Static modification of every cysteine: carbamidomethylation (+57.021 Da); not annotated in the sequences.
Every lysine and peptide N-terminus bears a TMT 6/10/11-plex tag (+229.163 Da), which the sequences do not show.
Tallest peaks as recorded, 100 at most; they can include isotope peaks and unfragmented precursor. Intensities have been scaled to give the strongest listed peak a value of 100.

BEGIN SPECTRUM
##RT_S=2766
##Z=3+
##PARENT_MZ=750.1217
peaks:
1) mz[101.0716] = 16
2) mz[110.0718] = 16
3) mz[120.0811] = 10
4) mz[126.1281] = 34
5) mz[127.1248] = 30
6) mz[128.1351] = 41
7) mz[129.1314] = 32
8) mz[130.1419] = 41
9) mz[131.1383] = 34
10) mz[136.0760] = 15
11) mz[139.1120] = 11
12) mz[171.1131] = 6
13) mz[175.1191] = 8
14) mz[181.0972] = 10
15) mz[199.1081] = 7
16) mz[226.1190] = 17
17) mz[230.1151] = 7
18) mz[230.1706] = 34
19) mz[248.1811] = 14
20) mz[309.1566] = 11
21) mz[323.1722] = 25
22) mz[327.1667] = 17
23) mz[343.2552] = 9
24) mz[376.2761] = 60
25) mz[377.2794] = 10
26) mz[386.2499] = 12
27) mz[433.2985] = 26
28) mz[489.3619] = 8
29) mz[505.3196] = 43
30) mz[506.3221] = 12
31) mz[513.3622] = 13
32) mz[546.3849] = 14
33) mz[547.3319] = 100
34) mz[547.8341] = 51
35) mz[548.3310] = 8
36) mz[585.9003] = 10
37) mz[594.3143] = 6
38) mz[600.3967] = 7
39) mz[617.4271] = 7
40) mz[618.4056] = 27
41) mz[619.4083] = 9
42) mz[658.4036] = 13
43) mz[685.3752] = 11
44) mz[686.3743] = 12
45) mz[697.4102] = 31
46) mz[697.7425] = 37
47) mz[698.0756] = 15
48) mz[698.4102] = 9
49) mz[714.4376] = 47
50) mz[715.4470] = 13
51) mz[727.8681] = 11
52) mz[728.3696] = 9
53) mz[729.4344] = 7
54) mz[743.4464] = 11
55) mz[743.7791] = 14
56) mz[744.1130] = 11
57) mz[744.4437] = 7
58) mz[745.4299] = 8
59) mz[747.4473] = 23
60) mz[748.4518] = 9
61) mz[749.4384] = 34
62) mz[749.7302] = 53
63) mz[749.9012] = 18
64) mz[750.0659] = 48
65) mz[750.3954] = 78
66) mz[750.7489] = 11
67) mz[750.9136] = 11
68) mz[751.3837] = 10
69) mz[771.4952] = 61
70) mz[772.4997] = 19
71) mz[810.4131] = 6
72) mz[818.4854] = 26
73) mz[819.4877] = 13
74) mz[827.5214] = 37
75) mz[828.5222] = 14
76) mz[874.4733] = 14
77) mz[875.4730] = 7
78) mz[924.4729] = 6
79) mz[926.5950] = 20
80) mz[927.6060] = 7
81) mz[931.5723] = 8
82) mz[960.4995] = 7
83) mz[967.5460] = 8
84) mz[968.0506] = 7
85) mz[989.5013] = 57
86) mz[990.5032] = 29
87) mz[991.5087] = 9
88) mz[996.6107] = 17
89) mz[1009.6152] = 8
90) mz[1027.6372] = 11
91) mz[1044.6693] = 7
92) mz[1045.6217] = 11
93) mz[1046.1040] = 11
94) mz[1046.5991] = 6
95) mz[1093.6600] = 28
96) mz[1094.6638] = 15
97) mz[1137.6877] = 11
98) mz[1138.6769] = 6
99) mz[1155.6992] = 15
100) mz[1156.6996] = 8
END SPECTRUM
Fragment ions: 376.2761 y1 +K; 433.2985 y2 +G; 546.3849 y3 +I; 617.4271 y4 +A; 771.4952 y6 +PG; 386.2499 y6²⁺; 996.6107 y8 +PQ; 1093.6600 y9 +P; 547.3319 y9²⁺; 343.2552 b1 +I; 513.3622 b3 +AV; 600.3967 b4 +S; 714.4376 b5 +N; 827.5214 b6 +I; 926.5950 b7 +V; 1027.6372 b8 +T; 1155.6992 b9 +Q; 697.4102 b5-NH3; 1009.6152 b8-H2O; 1137.6877 b9-H2O; 1138.6769 b9-NH3; 171.1131 int AV; 226.1190 int QP; 230.1151 int TQ; 309.1566 int TQP-H2O; 323.1722 int QPP; 327.1667 int TQP; 101.0716 immonium Q; 230.1706 whole tag; 126.1281 reporter; 127.1248 reporter; 128.1351 reporter; 129.1314 reporter; 130.1419 reporter; 131.1383 reporter; 377.2794 y1 isotope; 547.8341 y9²⁺ isotope; 548.3310 y9²⁺ 2nd isotope; 698.4102 b5-NH3 isotope; 715.4470 b5 isotope; 772.4997 y6 isotope; 828.5222 b6 isotope; 927.6060 b7 isotope; 1094.6638 y9 isotope; 1156.6996 b9 isotope
Proposed sequence: IAVSNIVTQPPQPGAIGK (high)
Modifications: only the fixed ones
Chemical formula: C96[13C]8H176N24[15N]2O28
Monoisotopic mass: 2247.3356 Da
Intensity explained: 54%
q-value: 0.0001
From protein: Trafficking protein particle complex subunit 8 (Trappc8, F1M9W9)
Position in protein: 70-87
Taxon: Rattus norvegicus
Precursor neutral mass: 2247.343 Da
Stretches of unproven order: A2-V3, P11-Q12, P13-G14

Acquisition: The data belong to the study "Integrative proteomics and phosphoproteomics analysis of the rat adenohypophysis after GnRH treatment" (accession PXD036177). Derived from Rattus norvegicus. Conditions of this sample: material: adenohypophysis; multiplexed conditions: negative control and GnRH (gonadorelin) treated. Enzyme: trypsin. MS/MS on Q Exactive HF, fragmentation by HCD.